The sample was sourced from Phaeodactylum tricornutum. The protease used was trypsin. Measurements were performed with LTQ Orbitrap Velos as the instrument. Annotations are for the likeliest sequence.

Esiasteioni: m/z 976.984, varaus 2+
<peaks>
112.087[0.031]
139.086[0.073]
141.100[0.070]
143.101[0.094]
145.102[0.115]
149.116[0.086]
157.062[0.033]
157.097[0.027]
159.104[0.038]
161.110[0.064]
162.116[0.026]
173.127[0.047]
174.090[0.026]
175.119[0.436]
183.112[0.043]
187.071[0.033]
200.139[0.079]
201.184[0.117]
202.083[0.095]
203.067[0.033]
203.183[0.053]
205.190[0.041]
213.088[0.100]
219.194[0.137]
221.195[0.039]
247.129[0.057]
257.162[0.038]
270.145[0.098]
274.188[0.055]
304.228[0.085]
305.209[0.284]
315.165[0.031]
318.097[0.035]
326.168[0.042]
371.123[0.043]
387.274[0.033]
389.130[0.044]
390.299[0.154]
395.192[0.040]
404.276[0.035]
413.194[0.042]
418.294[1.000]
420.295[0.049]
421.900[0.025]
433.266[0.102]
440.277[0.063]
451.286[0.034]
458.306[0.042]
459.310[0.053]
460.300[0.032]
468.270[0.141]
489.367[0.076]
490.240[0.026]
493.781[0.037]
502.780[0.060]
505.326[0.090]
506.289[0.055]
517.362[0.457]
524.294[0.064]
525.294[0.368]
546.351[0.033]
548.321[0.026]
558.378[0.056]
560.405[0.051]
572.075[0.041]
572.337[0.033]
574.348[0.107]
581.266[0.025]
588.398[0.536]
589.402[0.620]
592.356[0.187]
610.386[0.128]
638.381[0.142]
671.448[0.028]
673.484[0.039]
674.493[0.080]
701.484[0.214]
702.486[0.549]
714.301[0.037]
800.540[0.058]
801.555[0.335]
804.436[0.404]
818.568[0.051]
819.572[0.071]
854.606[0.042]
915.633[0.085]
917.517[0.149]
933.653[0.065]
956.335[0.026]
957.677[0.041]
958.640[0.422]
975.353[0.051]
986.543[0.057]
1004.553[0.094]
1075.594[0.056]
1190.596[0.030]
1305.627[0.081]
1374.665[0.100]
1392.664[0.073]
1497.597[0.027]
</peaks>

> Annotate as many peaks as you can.
418.294  b(1)
804.436  b(5)
305.209  intact tag
592.356  b(3)
390.299  a(1)
917.517  b(6)
574.348  b(3)-H2O
1374.665  b(11)-H2O
1004.553  b(7)
505.326  b(2)
1305.627  b(10)
1392.664  b(11)
247.129  y(2)
986.543  b(7)-H2O
1075.594  b(8)
389.130  int SADD
326.168  int PDL
315.165  int LSN
1190.596  b(9)

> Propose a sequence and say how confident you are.
(itraq8)-ISSPDLSADDSLSNLD (99%)

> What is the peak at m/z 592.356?
The ion b(3) accounts for m/z 592.356: the first 3 residues (ISS), charge 1+.